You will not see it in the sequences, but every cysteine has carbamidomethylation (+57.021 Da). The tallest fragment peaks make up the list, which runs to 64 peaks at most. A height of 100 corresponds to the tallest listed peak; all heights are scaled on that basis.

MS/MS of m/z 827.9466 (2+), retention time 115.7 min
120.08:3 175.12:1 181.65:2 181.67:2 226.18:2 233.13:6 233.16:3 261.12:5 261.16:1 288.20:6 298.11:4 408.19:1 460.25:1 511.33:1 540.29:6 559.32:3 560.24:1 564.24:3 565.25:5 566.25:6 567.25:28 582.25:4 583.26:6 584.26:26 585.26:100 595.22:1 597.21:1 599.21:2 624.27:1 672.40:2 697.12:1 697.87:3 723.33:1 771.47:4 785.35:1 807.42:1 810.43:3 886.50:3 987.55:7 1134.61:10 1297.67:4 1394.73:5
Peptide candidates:
  FLPYFTDVIVGDLR, 99%
Calculated mass: 1653.8766 Da; Explained intensity: 21%; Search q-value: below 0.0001; Protein match: 2,3-bisphosphoglycerate-dependent phosphoglycerate mutase (gpmA, P9WIC9); Protein's organism: Mycobacterium tuberculosis
Fragment matches: 120.08 immonium F | 175.12 y1+ | 233.16 a2+ | 288.20 y2+ | 408.19 PYF internal | 460.25 y4+ | 559.32 y5+ | 624.27 PYFTD internal | 672.40 y6+ | 697.87 y12++ | 723.33 PYFTDV internal | 771.47 y7+ | 886.50 y8+ | 987.55 y9+ | 1134.61 y10+ | 1297.67 y11+ | 1394.73 y12+

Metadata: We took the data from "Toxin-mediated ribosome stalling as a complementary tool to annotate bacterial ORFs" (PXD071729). The sample derives from Mycobacterium tuberculosis H37Rv. Protease: trypsin. The instrument was Orbitrap Eclipse.